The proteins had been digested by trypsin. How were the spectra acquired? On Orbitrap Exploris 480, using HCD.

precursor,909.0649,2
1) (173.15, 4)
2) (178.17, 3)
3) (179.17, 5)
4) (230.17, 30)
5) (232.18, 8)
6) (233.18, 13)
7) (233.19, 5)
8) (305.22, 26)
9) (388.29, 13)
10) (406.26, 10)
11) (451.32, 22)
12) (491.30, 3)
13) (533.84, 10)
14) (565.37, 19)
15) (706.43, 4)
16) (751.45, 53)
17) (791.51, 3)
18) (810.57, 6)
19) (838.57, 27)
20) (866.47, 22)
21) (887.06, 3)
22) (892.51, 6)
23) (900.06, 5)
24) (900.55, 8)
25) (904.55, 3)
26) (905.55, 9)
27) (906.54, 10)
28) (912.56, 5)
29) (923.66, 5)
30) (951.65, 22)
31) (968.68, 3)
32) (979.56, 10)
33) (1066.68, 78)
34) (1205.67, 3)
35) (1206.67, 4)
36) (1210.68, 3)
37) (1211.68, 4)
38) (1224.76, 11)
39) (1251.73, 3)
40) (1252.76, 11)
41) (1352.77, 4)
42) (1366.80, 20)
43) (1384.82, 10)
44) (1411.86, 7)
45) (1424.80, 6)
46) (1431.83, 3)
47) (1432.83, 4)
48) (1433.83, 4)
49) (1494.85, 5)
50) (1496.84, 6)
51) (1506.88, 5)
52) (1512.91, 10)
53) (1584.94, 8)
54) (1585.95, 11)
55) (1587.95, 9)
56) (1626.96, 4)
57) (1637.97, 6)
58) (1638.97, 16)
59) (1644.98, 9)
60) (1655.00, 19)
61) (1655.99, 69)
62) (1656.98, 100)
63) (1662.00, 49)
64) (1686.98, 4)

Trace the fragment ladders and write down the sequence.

With m/z 909.0649 and charge 2+, the precursor has a neutral mass of 1816.115 Da.

Here is the y series, read from the C-terminus and starting from water plus a proton (19.018):
y1 451.32: +432.30 = K(+304.21)
y2 565.37: +114.05 = N
y3 751.45: +186.08 = W
y4 866.47: +115.02 = D
y5 979.56: +113.09 = L/I
y6 1411.86: +432.30 = K(+304.21)
From the final y ion to the full peptide (MH+): 405.26 = T with the terminal +304.21

b ladder (N-terminus first), start = proton (1.007):
b1 406.26: +405.25 = T with the terminal +304.21
b2 838.57: +432.31 = K(+304.21)
b3 951.65: +113.08 = L/I
b4 1066.68: +115.03 = D
b5 1252.76: +186.08 = W
b6 1366.80: +114.04 = N
MH+ minus water minus the last b ion: 432.31 = K(+304.21)

It matches (+304.21)-TK(+304.21)IDWNK(+304.21), which is 1816.103 Da by calculation. The mass differences alone cannot distinguish L from I.

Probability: 99%
Annotated peaks: [(1066.68, "b(4)"), (751.45, "y(3)"), (838.57, "b(2)"), (305.22, "whole tag"), (451.32, "y(1)"), (866.47, "y(4)"), (951.65, "b(3)"), (1366.80, "b(6)"), (565.37, "y(2)"), (1252.76, "b(5)"), (1224.76, "a(5)"), (406.26, "b(1)"), (533.84, "b(4)(2+)"), (979.56, "y(5)"), (900.55, "p-NH3(2+)"), (1411.86, "y(6)"), (810.57, "a(2)"), (923.66, "a(3)"), (900.06, "p-H2O(2+)"), (706.43, "y(6)(2+)")]